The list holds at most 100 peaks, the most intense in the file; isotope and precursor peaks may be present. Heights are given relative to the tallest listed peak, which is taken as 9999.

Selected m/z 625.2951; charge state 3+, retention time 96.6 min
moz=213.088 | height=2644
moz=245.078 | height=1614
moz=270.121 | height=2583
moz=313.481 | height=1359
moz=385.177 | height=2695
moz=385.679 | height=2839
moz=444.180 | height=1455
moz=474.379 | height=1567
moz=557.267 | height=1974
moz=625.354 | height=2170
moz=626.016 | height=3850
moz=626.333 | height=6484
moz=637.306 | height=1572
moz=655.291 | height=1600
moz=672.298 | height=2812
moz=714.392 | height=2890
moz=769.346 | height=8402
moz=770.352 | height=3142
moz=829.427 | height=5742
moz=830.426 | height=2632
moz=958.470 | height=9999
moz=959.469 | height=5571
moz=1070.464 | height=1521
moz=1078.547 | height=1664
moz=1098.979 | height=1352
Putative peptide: LRFPAEDEFPDLSSHN
Conf.: 99%
Molecular formula: C83H120N22O28; Calculated monoisotopic mass: 1872.8642 Da; Share of listed intensity explained: 68%; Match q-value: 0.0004; Protein match: Creatine kinase B-type (Ckb, Q04447); Position in protein: 12-27; Organism: Mus musculus; Order not fixed by the main ion series: L1-E6, H15-N16
Fragment matches:
y2	270.121
y4	444.180
y5	557.267
y6	672.298
y7	769.346
y7++	385.177
b6	714.392
b7	829.427
b8	958.470
int(PD)	213.088
int(ED)	245.078
y7 iso1	770.352
b7 iso1	830.426
b8 iso1	959.469

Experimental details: The sample under study is from Mus musculus. Digestion: trypsin. Mass spectrometer Orbitrap Exploris 480, fragmentation HCD.